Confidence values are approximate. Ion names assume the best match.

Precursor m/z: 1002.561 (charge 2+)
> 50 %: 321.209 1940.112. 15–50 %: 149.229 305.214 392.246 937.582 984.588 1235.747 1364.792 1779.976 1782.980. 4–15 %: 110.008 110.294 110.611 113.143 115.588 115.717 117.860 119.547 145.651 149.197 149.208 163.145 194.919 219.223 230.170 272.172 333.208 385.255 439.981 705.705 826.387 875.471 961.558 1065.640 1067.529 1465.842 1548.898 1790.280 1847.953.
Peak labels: 272.172 [y2 +PR], 385.255 [y3 +L], 937.582 [y9], 1065.640 [y10 +Q], 1235.747 [y12 +GL], 1364.792 [y13 +E], 1465.842 [y14 +T], 392.246 [b1 +[TMTpro]-S], 826.387 [b5], 1067.529 [b7 +LQ], 305.214 [intact tag]
Putative IDs: {"[TMTpro]-SM[Oxidation]TEGLQPASVVVLPR": "confident, 99%"}
Mods: a TMTpro tag on the N-terminus and oxidation on M2
Chemical formula: C81[13C]7H151N21[15N]2O27S
Intensity explained: 29%
Source protein: D-glutamate cyclase, mitochondrial (Dglucy, Q8BH86)
Termini: one end was not made by the enzyme

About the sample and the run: Sample species: Mus musculus. Sample conditions: strain: C57BL/6J; genotype: wild type; mixed in run: ages 6, 15, 24 and 30 months. Enzymatic digestion was performed using trypsin. Note that the instrument was Orbitrap Fusion Lumos.